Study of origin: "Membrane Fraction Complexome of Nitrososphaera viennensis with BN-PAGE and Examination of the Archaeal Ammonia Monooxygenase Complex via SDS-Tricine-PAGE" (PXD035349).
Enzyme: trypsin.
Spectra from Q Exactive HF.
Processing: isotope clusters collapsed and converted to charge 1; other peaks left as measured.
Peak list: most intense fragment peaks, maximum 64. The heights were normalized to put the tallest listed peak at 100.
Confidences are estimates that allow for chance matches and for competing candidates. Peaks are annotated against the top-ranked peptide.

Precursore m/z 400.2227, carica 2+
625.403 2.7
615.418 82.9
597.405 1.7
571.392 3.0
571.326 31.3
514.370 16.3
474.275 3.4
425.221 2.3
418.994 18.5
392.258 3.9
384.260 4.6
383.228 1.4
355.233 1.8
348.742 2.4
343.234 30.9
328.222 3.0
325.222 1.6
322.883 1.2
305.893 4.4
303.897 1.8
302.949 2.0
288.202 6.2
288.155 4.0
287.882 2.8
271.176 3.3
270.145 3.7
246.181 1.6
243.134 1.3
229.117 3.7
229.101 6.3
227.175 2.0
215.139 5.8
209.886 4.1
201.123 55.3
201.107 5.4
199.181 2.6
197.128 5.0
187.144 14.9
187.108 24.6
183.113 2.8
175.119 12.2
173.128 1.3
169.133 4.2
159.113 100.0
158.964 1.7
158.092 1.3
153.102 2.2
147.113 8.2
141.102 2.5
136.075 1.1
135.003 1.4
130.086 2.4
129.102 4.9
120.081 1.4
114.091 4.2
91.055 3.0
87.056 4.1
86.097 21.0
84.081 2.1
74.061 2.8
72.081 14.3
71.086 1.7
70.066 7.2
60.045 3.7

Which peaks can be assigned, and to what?
y(1) +K 147.113, y(2) +V 246.181, y(3) +P 343.234, y(4) +M 474.275, y(5) +P 571.326, b(2) +DL 229.117, y(1)-H2O 129.102, y(1)-NH3 130.086, y(3)-H2O 325.222, a(2) 201.123, internal PMPV 425.221, immonium P 70.066, immonium V 72.081, immonium K-NH3 84.081, immonium L/I 86.097

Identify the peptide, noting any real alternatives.
DLPMPVK [99%]

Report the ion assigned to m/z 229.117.
m/z 229.117 represents b(2), namely the first 2 residues (DL), charge 1+.

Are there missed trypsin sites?
Zero.

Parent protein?
DUF3108 domain-containing protein (NVIE_027780, A0A060HPJ0), residues 204 to 210.